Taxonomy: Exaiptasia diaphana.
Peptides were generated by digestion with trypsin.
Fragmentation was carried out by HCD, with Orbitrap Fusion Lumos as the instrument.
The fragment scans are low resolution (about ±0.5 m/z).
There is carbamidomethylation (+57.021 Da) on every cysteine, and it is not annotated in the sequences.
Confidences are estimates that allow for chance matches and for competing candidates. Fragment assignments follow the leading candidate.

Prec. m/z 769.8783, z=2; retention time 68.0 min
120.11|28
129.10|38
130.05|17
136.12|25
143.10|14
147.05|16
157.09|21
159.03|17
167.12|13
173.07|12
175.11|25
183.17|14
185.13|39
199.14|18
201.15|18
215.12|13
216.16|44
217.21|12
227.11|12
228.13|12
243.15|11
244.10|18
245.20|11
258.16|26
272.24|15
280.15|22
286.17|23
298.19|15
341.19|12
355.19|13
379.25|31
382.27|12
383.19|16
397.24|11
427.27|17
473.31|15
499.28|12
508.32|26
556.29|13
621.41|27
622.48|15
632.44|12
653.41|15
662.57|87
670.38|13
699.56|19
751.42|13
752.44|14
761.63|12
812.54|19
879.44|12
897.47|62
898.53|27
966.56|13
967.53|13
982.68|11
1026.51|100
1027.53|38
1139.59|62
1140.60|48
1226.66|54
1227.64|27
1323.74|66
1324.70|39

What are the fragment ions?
[(175.11, "y1 +R"), (379.25, "y3 +GF"), (508.32, "y4 +E"), (621.41, "y5 +I"), (897.47, "y7 +EF"), (1026.51, "y8 +E"), (1139.59, "y9 +L"), (1226.66, "y10 +S"), (1323.74, "y11 +P"), (662.57, "y11 2+"), (216.16, "b2 +TN"), (157.09, "y1-H2O"), (751.42, "y6-NH3"), (879.44, "y7-H2O"), (199.14, "b2-NH3"), (382.27, "b4-H2O"), (383.19, "b4-NH3"), (120.11, "Imm-F"), (898.53, "y7 iso1"), (1027.53, "y8 iso1"), (1140.60, "y9 iso1"), (1227.64, "y10 iso1"), (1324.70, "y11 iso1")]

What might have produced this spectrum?
#1 TNPSLEEFIEGFR, probability 0.99

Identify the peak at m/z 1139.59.
The m/z 1139.59 peak is y9, meaning the last 9 residues (LEEFIEGFR), charge 1+.

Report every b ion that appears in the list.
b2.

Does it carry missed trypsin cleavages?
No missed sites.